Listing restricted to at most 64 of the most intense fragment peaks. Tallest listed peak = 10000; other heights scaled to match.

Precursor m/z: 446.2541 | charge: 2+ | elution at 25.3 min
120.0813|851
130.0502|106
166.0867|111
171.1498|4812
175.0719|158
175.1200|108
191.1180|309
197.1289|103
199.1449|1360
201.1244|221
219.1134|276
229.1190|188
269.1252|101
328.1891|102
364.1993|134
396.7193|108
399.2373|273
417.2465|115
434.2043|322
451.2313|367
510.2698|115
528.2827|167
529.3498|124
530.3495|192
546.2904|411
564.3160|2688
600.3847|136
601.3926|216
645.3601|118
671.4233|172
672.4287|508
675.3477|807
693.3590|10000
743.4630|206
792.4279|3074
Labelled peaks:
y1 +F	166.09
y3 +RE	451.23
y4 +I	564.32
y5 +E	693.36
y6 +V	792.43
y6(2+)	396.72
b2 +VV	199.14
b3 +E	328.19
y3-17	434.20
y5-18	675.35
a2	171.15
int. VE-28	201.12
int. VE	229.12
int. EIR	399.24
int. EIRE	528.28
Imm-F	120.08
Interpretation: VVEIREF
Reliability: confident
Modifications: none; Chemical formula: C41H66N10O12; Precursor mass error: +8.4 ppm; Share of listed intensity explained: 88%; Bond coverage: 5 of 6; Taxon: Methanococcus maripaludis; Measured neutral mass: 890.494 Da

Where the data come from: Species in the dataset: Nitratidesulfovibrio vulgaris str. Hildenborough and Methanococcus maripaludis S2. Conditions of this sample: material: whole cells; medium: CCMA medium, anaerobic, 37 °C; time: stationary phase. The proteins were cleaved with trypsin. Instrument = Orbitrap Exploris 480; fragmentation = HCD.